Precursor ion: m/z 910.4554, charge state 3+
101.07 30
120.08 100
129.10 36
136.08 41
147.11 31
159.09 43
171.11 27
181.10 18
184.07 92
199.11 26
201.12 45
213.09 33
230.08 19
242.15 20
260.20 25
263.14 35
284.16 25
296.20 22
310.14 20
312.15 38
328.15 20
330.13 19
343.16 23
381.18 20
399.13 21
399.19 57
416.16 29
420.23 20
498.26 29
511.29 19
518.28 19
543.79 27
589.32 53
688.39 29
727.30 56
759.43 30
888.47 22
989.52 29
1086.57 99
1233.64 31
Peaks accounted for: 101.07: Imm-Q | 120.08: Imm-F | 129.10: y1-H2O | 147.11: y1 | 159.09: Imm-W | 171.11: internal AV | 181.10: internal PT-H2O | 199.11: internal PT | 201.12: b2 | 213.09: internal PD | 230.08: internal ND | 242.15: internal IQ | 260.20: y2 | 296.20: b3-H2O | 310.14: internal PTE-H2O | 312.15: internal PDV | 328.15: internal PTE | 330.13: internal AEE | 343.16: internal NDI | 399.19: internal PTEA | 416.16: internal WND | 498.26: internal PTEAV | 511.29: b5-H2O | 518.28: y4 | 543.79: y10++ | 589.32: y5 | 688.39: y6 | 727.30: internal PDVWND | 759.43: y7 | 888.47: y8 | 989.52: y9 | 1086.57: y10 | 1233.64: y11
Sequences that fit:
#1 LSITNPDVWNDIQFPTEAVAEELK (0.90)
Modifications: none | Calculated monoisotopic mass: 2728.3596 Da | Precursor error: -5.6 ppm | Explained intensity: 82% | From protein: Eukaryotic translation initiation factor 2 subunit alpha (NCU08277, Q7S8J0) | Neutral mass: 2728.344 Da

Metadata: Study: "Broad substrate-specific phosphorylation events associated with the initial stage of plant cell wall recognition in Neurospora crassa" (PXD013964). The specimen is from Neurospora crassa. Experimental condition: strain: FGSC 2489; genotype: wild type; medium: Vogel's salts, pre-grown on 2% sucrose; treatment: D-galacturonic acid + L-rhamnose; dose: 1 mM each; time: 2 minute. Digestion was done with trypsin. The mass spectrometer used for acquisition was Q Exactive.